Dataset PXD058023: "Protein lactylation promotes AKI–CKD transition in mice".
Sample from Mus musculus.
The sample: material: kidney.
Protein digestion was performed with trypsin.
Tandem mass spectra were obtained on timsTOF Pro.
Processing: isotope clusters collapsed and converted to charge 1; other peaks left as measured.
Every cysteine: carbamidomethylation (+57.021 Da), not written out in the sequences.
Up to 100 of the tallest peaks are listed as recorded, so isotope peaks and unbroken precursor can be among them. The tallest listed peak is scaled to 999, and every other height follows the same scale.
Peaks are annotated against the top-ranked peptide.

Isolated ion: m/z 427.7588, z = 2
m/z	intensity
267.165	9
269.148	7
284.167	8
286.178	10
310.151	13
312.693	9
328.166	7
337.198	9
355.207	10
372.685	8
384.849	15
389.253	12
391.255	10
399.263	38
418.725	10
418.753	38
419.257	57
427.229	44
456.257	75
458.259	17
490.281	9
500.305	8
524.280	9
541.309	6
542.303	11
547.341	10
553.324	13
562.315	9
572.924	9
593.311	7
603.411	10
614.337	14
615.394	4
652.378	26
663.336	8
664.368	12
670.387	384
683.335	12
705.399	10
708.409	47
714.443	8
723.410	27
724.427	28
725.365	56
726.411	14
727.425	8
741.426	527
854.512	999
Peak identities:
ion	m/z
y2 +HK	284.167
y3 +A	355.207
y4 +T	456.257
y5 +K[+86.0368]	670.387
y6 +A	741.426
b3 +IAK[+86.0368]	399.263
b4 +T	500.305
b5²⁺ +A	286.178
b6 +H	708.409
y3-H2O	337.198
y5-H2O	652.378
y6-H2O	723.410
b5-H2O	553.324
precursor-H2O²⁺	418.753
precursor	854.512
internal TAH	310.151
internal AK[+86.0368]TA	458.259
internal K[+86.0368]TAH	524.280
Suggested sequence: IAK[+86.0368]TAHK, probability 0.90
Mods: hydroxyisobutyrylation on K3
Molecular formula: C38H67N11O11
Bond coverage: 6 of 6
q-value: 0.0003
Observed mass: 853.503 Da